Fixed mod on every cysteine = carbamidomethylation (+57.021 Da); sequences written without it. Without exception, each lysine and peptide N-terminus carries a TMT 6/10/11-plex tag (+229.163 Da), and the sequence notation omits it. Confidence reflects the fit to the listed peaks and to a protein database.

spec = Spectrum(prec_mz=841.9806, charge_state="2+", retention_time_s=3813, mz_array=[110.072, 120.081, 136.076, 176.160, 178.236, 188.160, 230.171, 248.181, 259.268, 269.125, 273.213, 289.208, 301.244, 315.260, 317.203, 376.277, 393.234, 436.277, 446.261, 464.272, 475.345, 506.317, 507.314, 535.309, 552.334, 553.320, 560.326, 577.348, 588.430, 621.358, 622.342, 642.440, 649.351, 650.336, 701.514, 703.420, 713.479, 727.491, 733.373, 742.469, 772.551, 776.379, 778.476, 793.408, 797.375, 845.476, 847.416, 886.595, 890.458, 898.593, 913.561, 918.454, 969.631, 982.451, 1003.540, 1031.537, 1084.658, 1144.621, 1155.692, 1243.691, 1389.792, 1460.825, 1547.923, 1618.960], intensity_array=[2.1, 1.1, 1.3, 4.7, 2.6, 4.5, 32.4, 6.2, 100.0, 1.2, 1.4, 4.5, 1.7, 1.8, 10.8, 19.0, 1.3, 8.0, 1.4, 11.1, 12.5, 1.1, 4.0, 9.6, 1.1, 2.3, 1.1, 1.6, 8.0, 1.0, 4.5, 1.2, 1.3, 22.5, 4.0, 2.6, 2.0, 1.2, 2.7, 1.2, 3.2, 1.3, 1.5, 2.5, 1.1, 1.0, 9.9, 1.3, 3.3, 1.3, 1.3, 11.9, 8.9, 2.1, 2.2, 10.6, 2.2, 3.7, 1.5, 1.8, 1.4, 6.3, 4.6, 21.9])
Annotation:
376.277 y1+ +K
475.345 y2+ +V
588.430 y3+ +I
701.514 y4+ +L
772.551 y5+ +A
886.595 y6+ +N
317.203 b1+ +S
464.272 b2+ +F
535.309 b3+ +A
650.336 b4+ +N(+0.98)
797.375 b5+ +M(+15.99)
982.451 b7+ +NA
969.631 y7-CH4SO+
1084.658 y8-CH4SO+
1155.692 y9-CH4SO+
446.261 b2-H2O+
733.373 b5-CH4SO+
847.416 b6-CH4SO+
918.454 b7-CH4SO+
1031.537 b8-CH4SO+
1144.621 b9-CH4SO+
1243.691 b10-CH4SO+
289.208 a1+
436.277 a2+
507.314 a3+
622.342 a4+
120.081 F immonium
230.171 intact tag
Potential peptides: {"SFAN(+0.98)M(+15.99)NALIVK": 0.99}
Mods: deamidation on N4 and oxidation on M5
Elemental formula: C70[13C]8H129N15[15N]2O21S
Backbone bonds with an ion: 10 of 10
Stretches of unproven order: none

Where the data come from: Biological source: Bacillus subtilis PY79. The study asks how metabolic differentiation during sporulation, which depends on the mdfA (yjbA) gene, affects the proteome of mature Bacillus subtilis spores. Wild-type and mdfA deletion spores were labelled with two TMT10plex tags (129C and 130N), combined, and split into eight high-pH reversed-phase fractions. The enzyme used for digestion was trypsin. Instrument for these spectra: Orbitrap Fusion.